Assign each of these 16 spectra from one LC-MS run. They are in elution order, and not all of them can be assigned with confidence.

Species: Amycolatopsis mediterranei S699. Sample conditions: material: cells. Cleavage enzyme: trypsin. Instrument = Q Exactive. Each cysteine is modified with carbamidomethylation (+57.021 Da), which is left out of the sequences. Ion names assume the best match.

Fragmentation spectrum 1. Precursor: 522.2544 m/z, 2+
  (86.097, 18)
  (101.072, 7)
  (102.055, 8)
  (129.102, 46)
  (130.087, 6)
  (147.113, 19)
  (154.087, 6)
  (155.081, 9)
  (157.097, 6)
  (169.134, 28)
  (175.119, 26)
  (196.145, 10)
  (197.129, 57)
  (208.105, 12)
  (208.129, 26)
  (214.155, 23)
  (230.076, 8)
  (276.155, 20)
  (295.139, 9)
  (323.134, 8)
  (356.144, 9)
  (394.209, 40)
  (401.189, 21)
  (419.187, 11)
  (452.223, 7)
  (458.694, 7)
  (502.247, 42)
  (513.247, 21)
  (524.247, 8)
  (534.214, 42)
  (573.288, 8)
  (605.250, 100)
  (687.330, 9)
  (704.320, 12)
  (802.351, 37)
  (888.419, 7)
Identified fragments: none
What it could be: no reliable match

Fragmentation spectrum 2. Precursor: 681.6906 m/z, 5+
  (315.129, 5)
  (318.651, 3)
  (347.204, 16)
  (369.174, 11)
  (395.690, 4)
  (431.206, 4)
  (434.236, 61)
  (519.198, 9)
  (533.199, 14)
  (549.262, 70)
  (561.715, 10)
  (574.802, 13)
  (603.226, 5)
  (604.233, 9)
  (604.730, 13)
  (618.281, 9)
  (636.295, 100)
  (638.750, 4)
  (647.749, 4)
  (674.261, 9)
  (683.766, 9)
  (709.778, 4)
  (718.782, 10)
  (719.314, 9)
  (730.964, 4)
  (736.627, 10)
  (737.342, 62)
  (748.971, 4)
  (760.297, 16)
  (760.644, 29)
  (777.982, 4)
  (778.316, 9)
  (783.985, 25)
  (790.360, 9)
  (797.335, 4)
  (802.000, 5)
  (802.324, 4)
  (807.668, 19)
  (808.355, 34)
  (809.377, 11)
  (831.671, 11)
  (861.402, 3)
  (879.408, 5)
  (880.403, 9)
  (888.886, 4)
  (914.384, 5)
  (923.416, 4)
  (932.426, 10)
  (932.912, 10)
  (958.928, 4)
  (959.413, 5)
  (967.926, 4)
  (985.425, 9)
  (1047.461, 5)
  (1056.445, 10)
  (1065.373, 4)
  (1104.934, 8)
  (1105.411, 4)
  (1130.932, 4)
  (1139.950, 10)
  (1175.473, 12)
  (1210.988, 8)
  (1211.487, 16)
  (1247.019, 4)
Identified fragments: none
What it could be: no peptide assigned

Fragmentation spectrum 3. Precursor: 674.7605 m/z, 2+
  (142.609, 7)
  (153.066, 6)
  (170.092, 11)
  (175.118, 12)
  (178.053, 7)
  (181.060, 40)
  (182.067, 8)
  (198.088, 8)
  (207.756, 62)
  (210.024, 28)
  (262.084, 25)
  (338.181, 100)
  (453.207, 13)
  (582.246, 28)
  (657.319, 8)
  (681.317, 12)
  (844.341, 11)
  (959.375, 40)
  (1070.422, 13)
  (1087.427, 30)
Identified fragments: none
What it could be: no peptide assigned

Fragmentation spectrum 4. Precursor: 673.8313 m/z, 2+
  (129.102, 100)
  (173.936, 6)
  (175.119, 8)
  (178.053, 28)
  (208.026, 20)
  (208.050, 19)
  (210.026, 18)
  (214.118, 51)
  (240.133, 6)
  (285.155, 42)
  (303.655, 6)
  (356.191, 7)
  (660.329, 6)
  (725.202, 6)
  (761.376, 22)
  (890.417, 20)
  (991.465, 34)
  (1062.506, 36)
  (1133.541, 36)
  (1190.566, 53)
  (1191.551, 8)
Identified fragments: none
What it could be: unknown

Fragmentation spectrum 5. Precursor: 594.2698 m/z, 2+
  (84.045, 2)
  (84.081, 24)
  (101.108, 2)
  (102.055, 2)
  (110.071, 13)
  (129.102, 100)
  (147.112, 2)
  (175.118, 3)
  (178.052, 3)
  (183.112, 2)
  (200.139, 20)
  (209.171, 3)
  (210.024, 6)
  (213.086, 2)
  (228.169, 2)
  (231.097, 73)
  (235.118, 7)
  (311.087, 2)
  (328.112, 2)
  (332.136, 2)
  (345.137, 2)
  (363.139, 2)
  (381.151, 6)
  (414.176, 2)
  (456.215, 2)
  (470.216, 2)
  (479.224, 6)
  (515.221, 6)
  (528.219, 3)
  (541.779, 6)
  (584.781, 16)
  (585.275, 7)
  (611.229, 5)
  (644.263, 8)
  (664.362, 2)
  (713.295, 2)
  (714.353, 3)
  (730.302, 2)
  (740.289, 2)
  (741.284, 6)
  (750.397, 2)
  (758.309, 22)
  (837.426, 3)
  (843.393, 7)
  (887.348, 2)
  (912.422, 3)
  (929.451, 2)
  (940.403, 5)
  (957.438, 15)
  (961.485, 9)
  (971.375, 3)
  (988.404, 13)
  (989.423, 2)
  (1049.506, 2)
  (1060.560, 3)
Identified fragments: none
What it could be: none found

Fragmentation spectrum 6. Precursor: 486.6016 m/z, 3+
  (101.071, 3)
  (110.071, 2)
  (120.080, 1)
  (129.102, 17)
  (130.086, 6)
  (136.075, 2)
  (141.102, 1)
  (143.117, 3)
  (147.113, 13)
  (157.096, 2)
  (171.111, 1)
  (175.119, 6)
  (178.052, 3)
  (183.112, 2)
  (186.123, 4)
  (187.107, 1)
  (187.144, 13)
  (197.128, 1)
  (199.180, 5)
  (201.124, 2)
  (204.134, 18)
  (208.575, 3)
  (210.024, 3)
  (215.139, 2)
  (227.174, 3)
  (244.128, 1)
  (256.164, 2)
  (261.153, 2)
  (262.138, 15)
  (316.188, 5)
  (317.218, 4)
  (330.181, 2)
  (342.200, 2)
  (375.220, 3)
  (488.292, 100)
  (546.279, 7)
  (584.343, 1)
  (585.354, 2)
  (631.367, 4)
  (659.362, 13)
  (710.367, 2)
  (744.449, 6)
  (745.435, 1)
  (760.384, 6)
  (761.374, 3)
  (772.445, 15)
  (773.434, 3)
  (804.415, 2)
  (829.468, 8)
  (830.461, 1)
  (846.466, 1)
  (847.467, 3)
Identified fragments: none
What it could be: no reliable match

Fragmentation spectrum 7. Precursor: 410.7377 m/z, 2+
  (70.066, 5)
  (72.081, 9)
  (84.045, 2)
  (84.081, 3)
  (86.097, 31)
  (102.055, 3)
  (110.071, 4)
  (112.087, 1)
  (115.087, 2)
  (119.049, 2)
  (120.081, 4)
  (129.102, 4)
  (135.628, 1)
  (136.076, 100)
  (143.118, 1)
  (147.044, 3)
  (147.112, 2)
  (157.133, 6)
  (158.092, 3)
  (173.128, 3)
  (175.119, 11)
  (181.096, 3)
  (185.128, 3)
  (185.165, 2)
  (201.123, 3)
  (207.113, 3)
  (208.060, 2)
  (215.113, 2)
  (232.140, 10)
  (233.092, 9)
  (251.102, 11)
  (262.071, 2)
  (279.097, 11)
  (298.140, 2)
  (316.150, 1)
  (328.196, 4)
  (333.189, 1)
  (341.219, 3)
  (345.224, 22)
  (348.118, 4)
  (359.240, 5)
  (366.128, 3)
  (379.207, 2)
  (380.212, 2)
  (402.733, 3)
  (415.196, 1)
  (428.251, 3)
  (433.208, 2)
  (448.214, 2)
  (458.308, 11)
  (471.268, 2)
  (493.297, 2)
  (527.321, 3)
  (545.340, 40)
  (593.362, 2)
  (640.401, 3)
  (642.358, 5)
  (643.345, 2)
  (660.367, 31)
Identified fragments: none
What it could be: unknown

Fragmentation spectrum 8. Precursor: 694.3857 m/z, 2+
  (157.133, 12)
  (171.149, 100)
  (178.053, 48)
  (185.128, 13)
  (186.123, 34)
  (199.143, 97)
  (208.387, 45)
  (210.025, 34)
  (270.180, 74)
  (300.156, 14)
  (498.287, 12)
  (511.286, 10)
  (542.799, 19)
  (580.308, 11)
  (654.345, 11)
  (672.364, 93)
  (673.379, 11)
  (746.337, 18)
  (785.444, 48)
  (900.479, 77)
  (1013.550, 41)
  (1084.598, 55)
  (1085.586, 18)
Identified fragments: none
What it could be: no confident match

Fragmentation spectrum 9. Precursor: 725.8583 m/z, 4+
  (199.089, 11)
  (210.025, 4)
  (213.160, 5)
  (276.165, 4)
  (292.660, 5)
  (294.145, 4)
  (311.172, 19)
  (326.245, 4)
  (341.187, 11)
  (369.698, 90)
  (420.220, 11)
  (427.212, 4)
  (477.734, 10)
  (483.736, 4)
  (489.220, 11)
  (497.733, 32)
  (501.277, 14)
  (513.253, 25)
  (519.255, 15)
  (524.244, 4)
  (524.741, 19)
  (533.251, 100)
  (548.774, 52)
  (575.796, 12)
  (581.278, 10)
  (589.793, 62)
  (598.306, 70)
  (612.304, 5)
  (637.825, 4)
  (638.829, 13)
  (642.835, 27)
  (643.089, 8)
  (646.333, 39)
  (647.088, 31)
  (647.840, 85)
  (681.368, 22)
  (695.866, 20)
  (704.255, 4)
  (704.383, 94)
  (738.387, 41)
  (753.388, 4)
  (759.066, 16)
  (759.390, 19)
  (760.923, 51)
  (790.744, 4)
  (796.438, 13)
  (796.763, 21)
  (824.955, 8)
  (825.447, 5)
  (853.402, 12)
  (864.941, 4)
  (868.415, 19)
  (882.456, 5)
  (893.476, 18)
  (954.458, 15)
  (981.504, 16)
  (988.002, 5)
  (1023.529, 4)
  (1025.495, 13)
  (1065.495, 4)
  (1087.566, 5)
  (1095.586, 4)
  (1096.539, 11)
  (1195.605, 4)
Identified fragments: none
What it could be: no confident match

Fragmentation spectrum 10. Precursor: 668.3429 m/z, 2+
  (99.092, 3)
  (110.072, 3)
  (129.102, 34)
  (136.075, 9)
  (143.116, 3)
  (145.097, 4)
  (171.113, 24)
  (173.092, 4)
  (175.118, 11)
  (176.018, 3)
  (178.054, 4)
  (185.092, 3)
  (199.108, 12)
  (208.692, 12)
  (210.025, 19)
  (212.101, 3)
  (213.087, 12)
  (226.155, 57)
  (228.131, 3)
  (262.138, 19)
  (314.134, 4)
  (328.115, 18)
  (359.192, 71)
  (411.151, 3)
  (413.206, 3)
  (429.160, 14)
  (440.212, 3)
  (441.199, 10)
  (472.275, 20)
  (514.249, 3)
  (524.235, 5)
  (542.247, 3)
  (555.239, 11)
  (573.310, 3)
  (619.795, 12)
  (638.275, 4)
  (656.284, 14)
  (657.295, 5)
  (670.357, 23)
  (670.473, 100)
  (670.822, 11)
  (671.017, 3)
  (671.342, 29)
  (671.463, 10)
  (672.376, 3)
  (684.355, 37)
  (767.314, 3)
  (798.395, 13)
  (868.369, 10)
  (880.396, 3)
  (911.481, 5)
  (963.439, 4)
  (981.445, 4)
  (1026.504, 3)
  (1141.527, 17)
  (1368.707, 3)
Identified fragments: none
What it could be: unidentified

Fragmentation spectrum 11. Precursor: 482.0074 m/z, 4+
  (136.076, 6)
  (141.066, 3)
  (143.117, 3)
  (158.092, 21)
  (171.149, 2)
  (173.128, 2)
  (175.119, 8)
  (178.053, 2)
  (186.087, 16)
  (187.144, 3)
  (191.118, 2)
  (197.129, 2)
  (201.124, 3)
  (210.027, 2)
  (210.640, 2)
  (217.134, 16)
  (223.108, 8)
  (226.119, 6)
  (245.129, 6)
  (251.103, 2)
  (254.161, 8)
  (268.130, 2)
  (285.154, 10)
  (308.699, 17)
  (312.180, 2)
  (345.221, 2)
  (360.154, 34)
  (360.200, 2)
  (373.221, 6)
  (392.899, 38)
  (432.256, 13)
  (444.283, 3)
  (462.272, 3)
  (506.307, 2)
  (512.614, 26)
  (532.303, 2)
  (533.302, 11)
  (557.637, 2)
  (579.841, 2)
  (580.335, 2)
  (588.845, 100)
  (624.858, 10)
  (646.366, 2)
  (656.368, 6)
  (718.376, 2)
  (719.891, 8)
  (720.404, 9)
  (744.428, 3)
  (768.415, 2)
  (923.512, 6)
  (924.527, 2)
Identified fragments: none
What it could be: no reliable match

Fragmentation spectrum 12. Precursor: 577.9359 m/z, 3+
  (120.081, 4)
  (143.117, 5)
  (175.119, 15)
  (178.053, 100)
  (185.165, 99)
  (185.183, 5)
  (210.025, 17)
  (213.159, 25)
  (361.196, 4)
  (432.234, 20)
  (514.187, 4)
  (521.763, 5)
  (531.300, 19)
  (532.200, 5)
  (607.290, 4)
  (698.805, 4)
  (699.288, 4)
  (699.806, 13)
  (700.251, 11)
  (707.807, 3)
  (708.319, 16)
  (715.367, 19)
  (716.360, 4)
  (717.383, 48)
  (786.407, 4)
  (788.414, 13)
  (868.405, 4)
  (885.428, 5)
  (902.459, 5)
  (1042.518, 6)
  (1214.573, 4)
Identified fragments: none
What it could be: no peptide assigned

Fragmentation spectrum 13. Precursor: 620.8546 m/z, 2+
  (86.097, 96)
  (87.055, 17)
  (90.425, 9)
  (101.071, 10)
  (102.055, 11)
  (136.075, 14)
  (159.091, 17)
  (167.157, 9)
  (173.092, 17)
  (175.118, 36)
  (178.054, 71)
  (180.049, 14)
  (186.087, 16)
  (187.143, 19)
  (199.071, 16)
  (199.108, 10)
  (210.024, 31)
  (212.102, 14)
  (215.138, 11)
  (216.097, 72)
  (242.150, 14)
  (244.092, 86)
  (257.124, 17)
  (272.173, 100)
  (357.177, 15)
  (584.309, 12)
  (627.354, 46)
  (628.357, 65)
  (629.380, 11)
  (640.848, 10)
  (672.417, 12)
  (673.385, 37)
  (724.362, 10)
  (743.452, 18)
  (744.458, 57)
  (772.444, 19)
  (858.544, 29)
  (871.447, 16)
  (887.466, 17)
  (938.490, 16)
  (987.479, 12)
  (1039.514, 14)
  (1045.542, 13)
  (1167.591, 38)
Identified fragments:
y1	175.118
y8	772.444
b2	173.092
b7	627.354
What it could be:
1) TAAKPSAPAVTAR (prob. 0.55)

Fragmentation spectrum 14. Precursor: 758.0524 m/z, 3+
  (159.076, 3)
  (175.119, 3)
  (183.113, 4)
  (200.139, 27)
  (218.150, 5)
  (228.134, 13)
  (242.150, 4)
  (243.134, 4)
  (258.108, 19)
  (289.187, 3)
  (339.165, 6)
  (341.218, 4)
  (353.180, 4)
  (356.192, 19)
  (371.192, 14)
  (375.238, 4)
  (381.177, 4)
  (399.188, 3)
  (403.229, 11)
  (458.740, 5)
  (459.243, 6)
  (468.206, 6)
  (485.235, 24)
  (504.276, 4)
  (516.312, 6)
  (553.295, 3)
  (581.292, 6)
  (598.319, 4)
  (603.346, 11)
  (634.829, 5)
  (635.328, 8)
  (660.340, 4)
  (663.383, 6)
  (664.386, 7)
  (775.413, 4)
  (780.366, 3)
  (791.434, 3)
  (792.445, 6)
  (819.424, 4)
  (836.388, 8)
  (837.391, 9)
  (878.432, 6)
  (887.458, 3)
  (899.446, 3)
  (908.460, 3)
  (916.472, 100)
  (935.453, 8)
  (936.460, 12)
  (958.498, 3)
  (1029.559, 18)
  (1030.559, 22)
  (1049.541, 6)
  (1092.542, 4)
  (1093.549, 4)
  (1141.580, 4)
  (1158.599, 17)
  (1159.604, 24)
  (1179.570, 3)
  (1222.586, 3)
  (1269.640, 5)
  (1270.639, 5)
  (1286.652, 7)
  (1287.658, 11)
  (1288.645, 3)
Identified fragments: none
What it could be: not identified

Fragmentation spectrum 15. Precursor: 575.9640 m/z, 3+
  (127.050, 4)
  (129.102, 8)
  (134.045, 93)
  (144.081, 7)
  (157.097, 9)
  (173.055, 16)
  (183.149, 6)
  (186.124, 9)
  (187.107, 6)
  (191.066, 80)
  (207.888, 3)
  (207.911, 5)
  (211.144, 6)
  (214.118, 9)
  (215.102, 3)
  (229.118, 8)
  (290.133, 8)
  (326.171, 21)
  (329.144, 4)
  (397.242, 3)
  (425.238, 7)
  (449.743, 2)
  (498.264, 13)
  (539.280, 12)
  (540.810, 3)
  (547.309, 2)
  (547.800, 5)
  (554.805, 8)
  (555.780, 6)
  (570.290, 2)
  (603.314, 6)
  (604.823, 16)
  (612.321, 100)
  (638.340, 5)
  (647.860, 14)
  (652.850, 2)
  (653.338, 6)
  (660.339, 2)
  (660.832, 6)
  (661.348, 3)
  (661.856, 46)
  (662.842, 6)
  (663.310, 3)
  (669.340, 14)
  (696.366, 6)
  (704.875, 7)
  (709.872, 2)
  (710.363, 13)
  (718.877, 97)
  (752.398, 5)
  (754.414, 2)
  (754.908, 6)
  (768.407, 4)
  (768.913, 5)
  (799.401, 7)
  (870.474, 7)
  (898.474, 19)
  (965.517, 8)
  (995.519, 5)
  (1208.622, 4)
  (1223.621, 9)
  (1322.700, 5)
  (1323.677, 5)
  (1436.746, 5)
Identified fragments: none
What it could be: no reliable match

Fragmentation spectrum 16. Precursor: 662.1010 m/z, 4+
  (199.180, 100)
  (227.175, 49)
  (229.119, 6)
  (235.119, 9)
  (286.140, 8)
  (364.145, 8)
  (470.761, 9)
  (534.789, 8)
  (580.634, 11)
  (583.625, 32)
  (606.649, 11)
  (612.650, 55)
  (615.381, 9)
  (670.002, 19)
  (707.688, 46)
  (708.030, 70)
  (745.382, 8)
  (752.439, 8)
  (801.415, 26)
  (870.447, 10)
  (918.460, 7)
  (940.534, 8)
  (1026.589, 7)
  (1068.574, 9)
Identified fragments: none
What it could be: unidentified